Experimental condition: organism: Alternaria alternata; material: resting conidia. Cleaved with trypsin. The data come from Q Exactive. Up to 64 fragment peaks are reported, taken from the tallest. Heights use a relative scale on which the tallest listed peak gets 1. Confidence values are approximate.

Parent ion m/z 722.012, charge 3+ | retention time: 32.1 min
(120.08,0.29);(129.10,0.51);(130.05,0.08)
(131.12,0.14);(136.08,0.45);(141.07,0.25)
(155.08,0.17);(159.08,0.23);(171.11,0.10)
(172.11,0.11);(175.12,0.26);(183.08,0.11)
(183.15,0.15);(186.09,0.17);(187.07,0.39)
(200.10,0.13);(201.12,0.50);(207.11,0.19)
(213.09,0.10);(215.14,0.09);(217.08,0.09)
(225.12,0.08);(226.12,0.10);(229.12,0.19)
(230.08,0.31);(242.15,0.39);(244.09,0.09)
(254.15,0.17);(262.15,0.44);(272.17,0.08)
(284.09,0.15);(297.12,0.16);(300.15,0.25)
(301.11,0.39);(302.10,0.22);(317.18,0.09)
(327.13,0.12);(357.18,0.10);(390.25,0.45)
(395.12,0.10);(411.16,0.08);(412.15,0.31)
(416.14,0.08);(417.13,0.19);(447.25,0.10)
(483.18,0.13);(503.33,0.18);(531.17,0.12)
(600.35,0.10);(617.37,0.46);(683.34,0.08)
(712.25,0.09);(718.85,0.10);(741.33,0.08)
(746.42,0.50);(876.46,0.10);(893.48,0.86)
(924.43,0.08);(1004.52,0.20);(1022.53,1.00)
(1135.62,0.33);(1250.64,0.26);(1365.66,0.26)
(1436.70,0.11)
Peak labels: 120.08 immonium F, 159.08 a2, 172.11 int(QA-CO), 175.12 y1, 186.09 int(AN), 187.07 b2, 200.10 int(QA), 201.12 int(DI-CO), 229.12 int(DI), 230.08 int(ND), 242.15 int(IQ), 244.09 int(EN), 262.15 y2, 300.15 b3, 301.11 int(AND), 302.10 int(DAD), 357.18 int(DIQ), 390.25 y3, 416.14 int(NDAD), 417.13 int(DADD), 447.25 y7++, 503.33 y4, 600.35 y5-NH3, 617.37 y5, 683.34 y11++, 718.85 y12++, 746.42 y6, 876.46 y7-NH3, 893.48 y7, 924.43 y16-NH3++, 1004.52 y8-H2O, 1022.53 y8, 1135.62 y9, 1250.64 y10, 1365.66 y11, 1436.70 y12
Putative peptide: ADIQANDADDIEFENIKSR
Match probability: 0.99
Next best: none
Mods: none; Elemental formula: C90H142N26O36; Calculated mass: 2163.0080 Da; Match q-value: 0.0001; Precursor neutral mass: 2163.014 Da; Residues whose order the peaks leave open: A1-D2, Q4-D7